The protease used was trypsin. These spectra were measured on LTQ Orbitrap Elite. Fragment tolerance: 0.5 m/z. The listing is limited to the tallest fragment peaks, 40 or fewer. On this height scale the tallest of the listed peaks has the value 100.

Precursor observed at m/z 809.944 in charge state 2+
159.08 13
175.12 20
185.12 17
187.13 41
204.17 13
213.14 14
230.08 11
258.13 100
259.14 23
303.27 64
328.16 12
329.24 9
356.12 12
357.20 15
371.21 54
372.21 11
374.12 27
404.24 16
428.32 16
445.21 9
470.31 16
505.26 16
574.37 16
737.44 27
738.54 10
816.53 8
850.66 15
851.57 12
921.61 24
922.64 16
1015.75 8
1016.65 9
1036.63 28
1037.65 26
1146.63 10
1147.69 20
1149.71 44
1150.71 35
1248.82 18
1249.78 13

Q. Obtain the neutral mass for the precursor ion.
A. (m/z − 1.00728) × 2 = 1617.873 Da.

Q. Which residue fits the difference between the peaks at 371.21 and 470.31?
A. The two peaks differ by 99.10; this matches valine (V), residue mass 99.07.

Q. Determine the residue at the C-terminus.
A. R = arginine.

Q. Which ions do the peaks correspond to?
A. 159.08 a2 | 175.12 y1 | 187.13 b2 | 230.08 a3 | 258.13 b3 | 303.27 y2 | 371.21 b4 | 372.21 b4 isotope | 470.31 b5 | 574.37 y5 | 737.44 y6 | 738.54 y6 isotope | 850.66 y7 | 921.61 y8 | 922.64 y8 isotope | 1036.63 y9 | 1149.71 y10 | 1150.71 y10 isotope | 1248.82 y11 | 1249.78 y11 isotope

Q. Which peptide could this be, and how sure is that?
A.
- DAALVLDAIYGVDKR - very strong

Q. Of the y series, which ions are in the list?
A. y1, y2, y5, y6, y7, y8, y9, y10 and y11.

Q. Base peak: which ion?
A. The m/z 258.13 peak is b3, meaning the first 3 residues (DAA), charge 1+.

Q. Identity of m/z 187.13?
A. The ion observed at m/z 187.13 is b2. It represents the first 2 residues (DA), charge 1+.

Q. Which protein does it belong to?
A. Amidase domain-containing protein (FOXG_11632, A0A0J9WR52), residues 283 to 297.